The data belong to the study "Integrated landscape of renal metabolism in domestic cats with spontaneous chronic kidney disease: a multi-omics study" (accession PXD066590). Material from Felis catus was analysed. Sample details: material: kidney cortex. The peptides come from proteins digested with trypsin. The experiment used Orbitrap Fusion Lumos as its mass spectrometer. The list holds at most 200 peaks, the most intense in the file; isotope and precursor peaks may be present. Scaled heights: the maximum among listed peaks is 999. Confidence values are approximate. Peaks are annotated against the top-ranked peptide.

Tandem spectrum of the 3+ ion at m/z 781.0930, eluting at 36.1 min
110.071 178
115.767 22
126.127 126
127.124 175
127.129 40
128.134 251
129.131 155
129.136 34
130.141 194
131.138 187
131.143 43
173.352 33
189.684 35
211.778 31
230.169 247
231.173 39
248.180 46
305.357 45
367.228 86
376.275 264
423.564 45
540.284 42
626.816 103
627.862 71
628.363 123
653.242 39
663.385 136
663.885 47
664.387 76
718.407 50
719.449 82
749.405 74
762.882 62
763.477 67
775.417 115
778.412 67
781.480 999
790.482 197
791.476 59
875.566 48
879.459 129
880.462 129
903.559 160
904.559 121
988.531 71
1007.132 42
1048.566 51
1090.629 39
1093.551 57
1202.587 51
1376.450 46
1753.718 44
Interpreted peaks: 376.275 y1+ +K[TMT6plex] | 663.385 y4+ +TAD | 778.412 y5+ +D | 879.459 y6+ +T | 1202.587 y9+ +DAH | 367.228 b1+ +[TMT6plex]-H | 790.482 b6+ | 903.559 b7+ +L | 627.862 b10++ +HVD | 875.566 a7+ | 775.417 prec-NH3+++ | 110.071 H immonium | 230.169 whole tag | 126.127 tag reporter | 127.124 tag reporter | 127.129 tag reporter | 128.134 tag reporter | 129.131 tag reporter | 129.136 tag reporter | 130.141 tag reporter | 131.138 tag reporter | 131.143 tag reporter | 231.173 whole tag isotope | 664.387 y4+ isotope | 880.462 y6+ isotope | 904.559 b7+ isotope
Candidate: [TMT6plex]-HGPVGLLHVDAHTDTADK[TMT6plex] (confidence 99%)
Modifications: a TMT 6/10/11-plex tag on the N-terminus and a TMT 6/10/11-plex tag on K18; Chemical formula: C97[13C]8H167N27[15N]2O31; Monoisotopic mass: 2340.2592 Da; Precursor error: -0.9 ppm; Intensity explained: 59%; Bonds covered: 9 of 17; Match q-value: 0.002; Organism: Felis catus; Observed mass: 2340.257 Da; Order taken from the database: G2-L6, H8-V9, A11-H12, T15-D17